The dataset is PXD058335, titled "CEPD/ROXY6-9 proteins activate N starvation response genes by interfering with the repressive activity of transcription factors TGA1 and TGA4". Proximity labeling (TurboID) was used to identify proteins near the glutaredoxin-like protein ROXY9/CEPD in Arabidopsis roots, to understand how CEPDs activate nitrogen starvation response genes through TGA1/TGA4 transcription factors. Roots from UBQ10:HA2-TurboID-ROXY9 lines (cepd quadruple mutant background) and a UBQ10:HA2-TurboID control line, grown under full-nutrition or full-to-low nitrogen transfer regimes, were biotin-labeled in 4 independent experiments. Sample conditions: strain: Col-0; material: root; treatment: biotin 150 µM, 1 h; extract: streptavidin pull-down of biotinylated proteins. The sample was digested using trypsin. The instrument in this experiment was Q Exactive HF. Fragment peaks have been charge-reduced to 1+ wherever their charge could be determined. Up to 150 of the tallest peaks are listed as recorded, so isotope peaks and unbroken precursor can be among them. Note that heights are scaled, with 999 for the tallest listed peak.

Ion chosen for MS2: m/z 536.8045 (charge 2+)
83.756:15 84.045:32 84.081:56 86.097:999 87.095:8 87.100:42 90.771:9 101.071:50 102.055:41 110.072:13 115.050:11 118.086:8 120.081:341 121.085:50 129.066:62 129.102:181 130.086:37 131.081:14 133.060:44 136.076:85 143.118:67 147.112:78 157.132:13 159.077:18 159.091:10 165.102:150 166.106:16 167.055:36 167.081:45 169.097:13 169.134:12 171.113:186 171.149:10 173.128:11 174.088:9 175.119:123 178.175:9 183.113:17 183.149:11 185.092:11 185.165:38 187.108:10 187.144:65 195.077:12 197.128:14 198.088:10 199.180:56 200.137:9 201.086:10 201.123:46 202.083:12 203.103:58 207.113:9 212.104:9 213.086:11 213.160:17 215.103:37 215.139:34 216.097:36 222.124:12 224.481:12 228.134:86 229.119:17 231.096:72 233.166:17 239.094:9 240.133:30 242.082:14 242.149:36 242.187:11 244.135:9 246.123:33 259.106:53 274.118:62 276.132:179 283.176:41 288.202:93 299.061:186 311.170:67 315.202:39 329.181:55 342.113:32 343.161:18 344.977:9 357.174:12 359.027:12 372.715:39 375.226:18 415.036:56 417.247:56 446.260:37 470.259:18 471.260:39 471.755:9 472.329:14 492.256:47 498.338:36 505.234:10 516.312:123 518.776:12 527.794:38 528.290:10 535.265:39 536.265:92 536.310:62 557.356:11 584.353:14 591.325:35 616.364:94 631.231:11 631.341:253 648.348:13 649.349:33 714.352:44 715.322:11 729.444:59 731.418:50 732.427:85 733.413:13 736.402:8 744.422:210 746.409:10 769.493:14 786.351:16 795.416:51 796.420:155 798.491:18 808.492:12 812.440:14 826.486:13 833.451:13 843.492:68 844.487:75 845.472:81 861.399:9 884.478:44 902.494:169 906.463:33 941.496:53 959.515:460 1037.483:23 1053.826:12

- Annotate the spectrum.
  y1 +R	175.119
y2 +I	288.202
y3 +E	417.247
y4 +V	516.312
y5 +D	631.341
y6 +L	744.422
y6 2+	372.715
y7 +T	845.472
y8 +G	902.494
y9 +G	959.515
b2 +IG	171.113
b3 +G	228.134
b4 +T	329.181
y8-H2O	884.478
y9-H2O	941.496
y9-H2O 2+	471.260
b4-H2O	311.170
a2	143.118
a3	200.137
prec-H2O 2+	527.794
int(GG)	115.050
int(GT-CO)	131.081
int(GT)	159.077
int(DV-CO)	187.108
int(TL-CO)	187.144
int(TL-H2O)	197.128
int(GGT-H2O)	198.088
int(LD-CO)	201.123
int(DV)	215.103
int(TL)	215.139
int(GGT)	216.097
int(LD)	229.119
Imm-E-H2O	84.045
Imm-L/I	86.097
Imm-E	102.055
Imm-L/I iso1	87.100

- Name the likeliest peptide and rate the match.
  1) IGGTLDVEIR [99%]

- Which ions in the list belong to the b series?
  b2, b3 and b4.

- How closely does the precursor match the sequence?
  That is an error of +1.9 ppm, since the calculated m/z is 536.8035.

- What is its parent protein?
  Auxilin-related protein 2 (At4g12770, Q0WQ57), residues 792 to 801; number of other genes with the same peptide: 3.

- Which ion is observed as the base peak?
  m/z 86.097, ion Imm-L/I, the immonium ion of leucine or isoleucine.